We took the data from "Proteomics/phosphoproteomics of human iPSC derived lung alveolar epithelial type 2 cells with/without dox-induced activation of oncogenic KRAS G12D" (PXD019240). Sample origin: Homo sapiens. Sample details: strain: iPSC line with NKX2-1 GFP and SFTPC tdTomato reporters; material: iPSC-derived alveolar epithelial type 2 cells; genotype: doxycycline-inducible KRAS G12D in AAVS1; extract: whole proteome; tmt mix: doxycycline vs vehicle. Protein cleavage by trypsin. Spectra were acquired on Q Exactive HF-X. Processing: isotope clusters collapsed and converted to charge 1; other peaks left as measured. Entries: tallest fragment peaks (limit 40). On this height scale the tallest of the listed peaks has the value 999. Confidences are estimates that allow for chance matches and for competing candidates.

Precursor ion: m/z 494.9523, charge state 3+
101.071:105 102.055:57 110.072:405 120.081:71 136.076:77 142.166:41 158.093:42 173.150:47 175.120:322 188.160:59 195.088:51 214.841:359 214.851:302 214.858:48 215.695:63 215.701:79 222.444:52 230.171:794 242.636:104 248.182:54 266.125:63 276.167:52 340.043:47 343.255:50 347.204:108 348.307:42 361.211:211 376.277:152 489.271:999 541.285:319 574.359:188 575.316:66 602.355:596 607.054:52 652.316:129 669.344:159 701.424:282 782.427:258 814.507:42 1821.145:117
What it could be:
1. [+229.1629]-MQIVLQGHATR (prob. 0.99)
Modifications: a TMT 6/10/11-plex tag on the N-terminus
Theoretical neutral mass: 1481.8340 Da
Bond coverage: 10 of 10
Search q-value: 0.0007
Organism: Homo sapiens
Precursor neutral mass: 1481.835 Da
Residues the ladder does not order: none
Assigned peaks: 101.071 imm(Q), 110.072 imm(H), 158.093 y1-NH3+, 175.120 y1+, 195.088 GH internal, 230.171 cleaved tag, 242.636 y4++, 266.125 GHA internal, 276.167 y2+, 347.204 y3+, 361.211 b1+, 489.271 b2+, 541.285 y5+, 574.359 a3+, 602.355 b3+, 652.316 y6-NH3+, 669.344 y6+, 701.424 b4+, 782.427 y7+, 814.507 b5+